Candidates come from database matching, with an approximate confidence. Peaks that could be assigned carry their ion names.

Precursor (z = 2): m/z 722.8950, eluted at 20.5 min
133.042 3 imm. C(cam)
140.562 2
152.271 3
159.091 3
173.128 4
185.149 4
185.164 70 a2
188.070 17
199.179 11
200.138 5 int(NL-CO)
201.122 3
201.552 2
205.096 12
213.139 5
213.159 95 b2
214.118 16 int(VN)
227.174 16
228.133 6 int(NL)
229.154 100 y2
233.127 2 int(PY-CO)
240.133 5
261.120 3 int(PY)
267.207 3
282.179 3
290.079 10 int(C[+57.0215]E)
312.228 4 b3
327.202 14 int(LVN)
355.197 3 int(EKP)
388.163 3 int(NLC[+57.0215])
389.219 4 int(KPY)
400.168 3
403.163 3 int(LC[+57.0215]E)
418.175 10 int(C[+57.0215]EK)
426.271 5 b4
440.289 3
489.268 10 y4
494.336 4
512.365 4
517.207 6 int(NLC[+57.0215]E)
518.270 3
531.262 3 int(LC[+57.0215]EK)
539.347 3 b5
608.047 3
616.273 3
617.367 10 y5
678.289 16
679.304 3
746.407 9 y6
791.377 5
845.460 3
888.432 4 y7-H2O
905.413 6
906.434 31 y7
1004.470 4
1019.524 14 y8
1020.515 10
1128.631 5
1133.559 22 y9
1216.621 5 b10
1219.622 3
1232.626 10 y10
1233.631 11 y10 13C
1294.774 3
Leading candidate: VLVNLC[+57.0215]EKPYPL
Est. probability: 0.99
Modified residues: carbamidomethylation on C6; Calculated monoisotopic mass: 1443.7796 Da; Share of listed intensity explained: 74%; Bond coverage: 8 of 11; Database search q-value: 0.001; Precursor neutral mass: 1443.775 Da

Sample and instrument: The digestion used chymotrypsin. Tandem mass spectra were obtained on Q Exactive by means of HCD fragmentation.